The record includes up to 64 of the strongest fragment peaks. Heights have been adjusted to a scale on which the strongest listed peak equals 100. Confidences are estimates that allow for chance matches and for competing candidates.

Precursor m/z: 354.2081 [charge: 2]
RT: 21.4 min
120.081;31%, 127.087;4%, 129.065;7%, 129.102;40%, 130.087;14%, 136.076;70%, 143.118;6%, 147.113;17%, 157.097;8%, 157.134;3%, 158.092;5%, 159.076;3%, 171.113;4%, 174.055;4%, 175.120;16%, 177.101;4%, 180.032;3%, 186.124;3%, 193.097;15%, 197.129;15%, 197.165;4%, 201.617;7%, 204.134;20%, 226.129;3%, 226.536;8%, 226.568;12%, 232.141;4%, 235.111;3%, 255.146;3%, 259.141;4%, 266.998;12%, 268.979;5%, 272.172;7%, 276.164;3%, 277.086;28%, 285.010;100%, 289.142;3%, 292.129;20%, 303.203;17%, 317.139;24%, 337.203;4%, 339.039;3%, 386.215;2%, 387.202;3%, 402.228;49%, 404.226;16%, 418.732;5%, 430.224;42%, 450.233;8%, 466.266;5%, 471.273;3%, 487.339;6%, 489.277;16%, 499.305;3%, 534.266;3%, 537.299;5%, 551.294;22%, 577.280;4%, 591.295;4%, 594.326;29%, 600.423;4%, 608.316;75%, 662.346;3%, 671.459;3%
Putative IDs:
* IGAYVGK | 0.99
PTMs: none | Monoisotopic mass: 706.4014 Da | Mass error: +0.4 ppm | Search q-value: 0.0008 | Protein's organism: Fervidobacterium pennivorans | Neutral mass: 706.402 Da | Residues the ladder does not order: none
Interpreted peaks:
Y immonium	136.076
y1-H2O	129.102
y6	594.326
int(GAY)	292.129
y2	204.134
y3	303.203
y1	147.113
y1-NH3	130.087
a2	143.118
y4	466.266
y5	537.299
b2	171.113
y2-H2O	186.124
b4-H2O	387.202

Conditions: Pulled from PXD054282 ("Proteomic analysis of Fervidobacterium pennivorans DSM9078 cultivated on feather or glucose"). Species sampled: Fervidobacterium pennivorans DSM 9078. Conditions of this sample: strain: DSM 9078; genome: CP003260. Digestion of the proteins employed trypsin. The experiment used Orbitrap Exploris 480 as its mass spectrometer.